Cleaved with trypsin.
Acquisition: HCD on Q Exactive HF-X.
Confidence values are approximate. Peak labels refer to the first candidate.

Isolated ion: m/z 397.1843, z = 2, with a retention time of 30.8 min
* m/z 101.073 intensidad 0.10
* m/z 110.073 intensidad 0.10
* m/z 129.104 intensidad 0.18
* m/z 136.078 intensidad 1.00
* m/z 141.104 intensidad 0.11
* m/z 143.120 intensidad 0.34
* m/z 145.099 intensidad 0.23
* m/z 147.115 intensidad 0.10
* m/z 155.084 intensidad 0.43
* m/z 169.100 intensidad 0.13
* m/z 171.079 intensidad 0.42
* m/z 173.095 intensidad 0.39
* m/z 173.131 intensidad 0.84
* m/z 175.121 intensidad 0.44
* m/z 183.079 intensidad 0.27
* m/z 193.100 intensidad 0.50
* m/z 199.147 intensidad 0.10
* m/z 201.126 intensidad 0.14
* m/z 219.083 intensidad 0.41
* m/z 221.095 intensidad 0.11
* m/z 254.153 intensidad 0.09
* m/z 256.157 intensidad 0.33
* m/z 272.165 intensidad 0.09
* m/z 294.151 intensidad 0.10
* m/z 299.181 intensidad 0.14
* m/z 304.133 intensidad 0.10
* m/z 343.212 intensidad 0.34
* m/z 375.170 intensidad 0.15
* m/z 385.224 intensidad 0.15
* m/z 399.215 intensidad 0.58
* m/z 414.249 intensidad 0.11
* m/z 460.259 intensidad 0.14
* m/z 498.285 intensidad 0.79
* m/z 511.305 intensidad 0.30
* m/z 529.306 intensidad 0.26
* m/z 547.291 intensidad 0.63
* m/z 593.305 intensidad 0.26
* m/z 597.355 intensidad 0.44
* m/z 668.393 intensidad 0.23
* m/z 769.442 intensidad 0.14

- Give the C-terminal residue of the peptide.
  Arginine [R].

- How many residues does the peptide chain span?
  Number of residues: 7.

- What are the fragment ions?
  y1 175.12, y4 460.26, y5 547.29, y3-H2O 385.22, a2 219.08

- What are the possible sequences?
  DMSGLDR (prob. 95%)

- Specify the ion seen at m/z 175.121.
  The signal at m/z 175.121 is annotated y1: the last residue (R), charge 1+.

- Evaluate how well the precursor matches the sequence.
  By calculation the m/z is 397.1791, which means an error of +13.1 ppm.